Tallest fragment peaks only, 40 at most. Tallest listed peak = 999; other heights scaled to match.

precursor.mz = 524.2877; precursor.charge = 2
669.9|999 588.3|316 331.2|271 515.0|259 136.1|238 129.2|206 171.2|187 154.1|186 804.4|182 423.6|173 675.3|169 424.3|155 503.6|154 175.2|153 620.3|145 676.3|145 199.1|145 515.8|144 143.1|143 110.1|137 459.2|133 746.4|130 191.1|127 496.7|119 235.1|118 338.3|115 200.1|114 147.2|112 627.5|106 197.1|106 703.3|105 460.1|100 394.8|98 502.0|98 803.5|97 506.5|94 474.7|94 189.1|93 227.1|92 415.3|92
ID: TLSSASEKPK - likely or STLSQTVPSK - long shot
More than one peptide fits the precursor and some of the fragments.
Precursor neutral mass: 1046.561 Da
What each peak is under the best match:
129.2 → y_1-H2O
147.2 → y_1
197.1 → b_2-H2O
227.1 → y_2-NH3
588.3 → y_5
746.4 → y_7
804.4 → b_8

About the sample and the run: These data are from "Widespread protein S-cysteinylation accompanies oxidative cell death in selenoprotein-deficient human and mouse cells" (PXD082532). Organisms in this study: Homo sapiens and Mus musculus. Sample conditions: extract: in-gel tryptic digest. Proteins were subjected to digestion with trypsin. Recorded with HCD fragmentation (instrument: Orbitrap Fusion Lumos). Expect fragment mass errors of up to 0.5 m/z.